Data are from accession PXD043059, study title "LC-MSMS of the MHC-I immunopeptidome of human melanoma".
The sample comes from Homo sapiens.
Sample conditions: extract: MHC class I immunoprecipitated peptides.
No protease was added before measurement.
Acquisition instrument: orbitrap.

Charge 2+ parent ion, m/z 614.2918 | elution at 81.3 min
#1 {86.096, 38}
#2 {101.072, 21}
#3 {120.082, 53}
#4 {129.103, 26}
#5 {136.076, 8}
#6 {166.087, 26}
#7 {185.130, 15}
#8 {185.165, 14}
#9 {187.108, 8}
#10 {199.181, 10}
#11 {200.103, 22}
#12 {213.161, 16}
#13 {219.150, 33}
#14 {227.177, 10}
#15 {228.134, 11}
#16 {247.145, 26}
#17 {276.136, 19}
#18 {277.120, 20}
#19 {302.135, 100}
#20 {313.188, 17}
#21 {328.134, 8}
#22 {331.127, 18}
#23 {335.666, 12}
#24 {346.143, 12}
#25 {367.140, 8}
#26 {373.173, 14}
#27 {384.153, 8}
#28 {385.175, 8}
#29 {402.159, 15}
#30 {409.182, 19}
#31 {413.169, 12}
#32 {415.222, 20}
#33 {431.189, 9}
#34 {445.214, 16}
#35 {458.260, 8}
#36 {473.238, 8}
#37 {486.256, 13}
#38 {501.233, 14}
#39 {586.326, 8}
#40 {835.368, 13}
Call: VFENPTM[Oxidation]VQF (90%)
Modified residues: oxidation on M7
Mass error: +4.0 ppm
Source protein: Heme A synthase COX15 (COX15, Q7KZN9)
Location: 315-324
Measured neutral mass: 1226.569 Da
Residues the ladder does not order: V1-F2, E3-M7, V8-Q9
Fragment matches: 101.072 is imm(Q), 120.082 is imm(F), 166.087 is y1, 219.150 is a2, 247.145 is b2, 276.136 is y2-H2O, 277.120 is y2-NH3, 328.134 is int PTM[Oxidation]-H2O, 346.143 is int PTM[Oxidation], 445.214 is int PTM[Oxidation]V, 835.368 is b7